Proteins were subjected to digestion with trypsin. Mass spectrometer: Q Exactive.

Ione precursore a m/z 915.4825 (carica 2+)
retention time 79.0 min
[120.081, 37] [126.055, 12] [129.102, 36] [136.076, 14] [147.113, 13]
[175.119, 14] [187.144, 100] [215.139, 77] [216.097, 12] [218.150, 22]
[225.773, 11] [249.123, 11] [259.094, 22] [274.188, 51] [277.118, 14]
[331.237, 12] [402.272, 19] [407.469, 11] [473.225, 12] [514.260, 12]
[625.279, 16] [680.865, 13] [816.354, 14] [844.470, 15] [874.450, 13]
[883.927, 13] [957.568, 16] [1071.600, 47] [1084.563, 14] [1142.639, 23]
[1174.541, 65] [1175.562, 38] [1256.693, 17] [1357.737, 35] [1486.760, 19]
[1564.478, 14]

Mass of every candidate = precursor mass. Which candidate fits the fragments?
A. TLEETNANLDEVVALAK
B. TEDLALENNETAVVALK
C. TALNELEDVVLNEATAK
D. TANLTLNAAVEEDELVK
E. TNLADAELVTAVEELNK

Select A (TLEETNANLDEVVALAK).

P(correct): 0.99
Annotated peaks:
* 129.102 = y_1-H2O
* 147.113 = y_1
* 187.144 = a_2
* 215.139 = b_2
* 216.097 = int(TN)
* 218.150 = y_2
* 259.094 = int(EE)
* 331.237 = y_3
* 402.272 = y_4
* 473.225 = b_4
* 844.470 = y_8
* 957.568 = y_9
* 1071.600 = y_10
* 1142.639 = y_11
* 1256.693 = y_12
* 1357.737 = y_13
* 1486.760 = y_14